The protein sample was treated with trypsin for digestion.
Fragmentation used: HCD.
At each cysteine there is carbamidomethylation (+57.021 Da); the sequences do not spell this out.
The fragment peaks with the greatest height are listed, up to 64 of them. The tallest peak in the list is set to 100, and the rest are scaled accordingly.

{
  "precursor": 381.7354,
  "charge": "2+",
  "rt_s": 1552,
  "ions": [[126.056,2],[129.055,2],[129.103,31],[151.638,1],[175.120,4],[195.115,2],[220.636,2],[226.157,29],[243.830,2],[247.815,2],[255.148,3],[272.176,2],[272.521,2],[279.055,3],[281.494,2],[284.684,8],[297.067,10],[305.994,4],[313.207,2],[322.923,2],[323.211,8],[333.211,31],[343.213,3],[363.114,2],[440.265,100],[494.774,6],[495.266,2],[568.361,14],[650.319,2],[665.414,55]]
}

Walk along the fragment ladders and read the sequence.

For the precursor at m/z 381.7354 in charge state 2+, the neutral mass is 761.456 Da.

The y ladder begins at 19.018 (water plus a proton) and is read from the C-terminus:
y1 175.120: +156.102 = R
y2 272.176: +97.056 = P
y3 343.213: +71.037 = A
y4 440.265: +97.052 = P
y5 568.361: +128.096 = K
y6 665.414: +97.053 = P
Gap from the last y ion to MH+: 97.05 = P

Start at 1.007 (a proton) and follow the b series from the N-terminus:
b2 195.115: +194.108 = perhaps P + P
b3 323.211: +128.096 = K

Peptide matched to the spectrum: PPKPAPR, computed mass 761.455 Da.

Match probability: 99%
Labelled peaks: 175.120 y1, 195.115 b2, 220.636 y4²⁺, 226.157 internal PK, 255.148 y2-NH3, 272.176 y2, 284.684 y5²⁺, 323.211 b3, 333.211 y6²⁺, 343.213 y3, 440.265 y4, 568.361 y5, 665.414 y6